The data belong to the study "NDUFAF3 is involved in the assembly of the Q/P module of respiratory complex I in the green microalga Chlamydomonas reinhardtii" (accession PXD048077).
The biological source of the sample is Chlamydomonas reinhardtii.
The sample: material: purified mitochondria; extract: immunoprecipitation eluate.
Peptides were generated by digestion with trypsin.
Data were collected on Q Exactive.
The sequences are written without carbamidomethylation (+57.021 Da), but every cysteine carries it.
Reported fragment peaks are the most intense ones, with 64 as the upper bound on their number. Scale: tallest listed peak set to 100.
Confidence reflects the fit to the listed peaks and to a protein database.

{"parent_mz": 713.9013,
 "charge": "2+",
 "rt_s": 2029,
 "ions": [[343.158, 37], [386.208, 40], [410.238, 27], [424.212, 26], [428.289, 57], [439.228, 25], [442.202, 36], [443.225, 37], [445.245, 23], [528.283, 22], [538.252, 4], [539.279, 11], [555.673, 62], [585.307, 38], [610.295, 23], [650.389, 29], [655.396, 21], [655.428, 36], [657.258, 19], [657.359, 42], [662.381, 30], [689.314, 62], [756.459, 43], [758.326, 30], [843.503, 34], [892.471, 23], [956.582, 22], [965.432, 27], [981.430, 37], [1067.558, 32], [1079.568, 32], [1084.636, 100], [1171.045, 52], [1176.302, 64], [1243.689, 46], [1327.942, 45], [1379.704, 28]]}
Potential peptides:
1. AAAEAGLSTGGIPAKL (90%)
Modifications: none | Molecular formula: C62H107N17O21 | Error: +3.7 ppm | Explained intensity: 22% | Cleavages seen: 5 of 15 | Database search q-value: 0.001 | Protein: Survival protein SurE-like phosphatase/nucleotidase domain-containing protein (CHLRE_10g436500v5, A8IGE2) | Residues: 296-311 | Order not fixed by the main ion series: A1-E4, A5-G6, T9-I12, P13-L16
Marked peaks: 343.158 b4, 428.289 y4, 756.459 y8, 843.503 y9, 956.582 y10, 1084.636 y12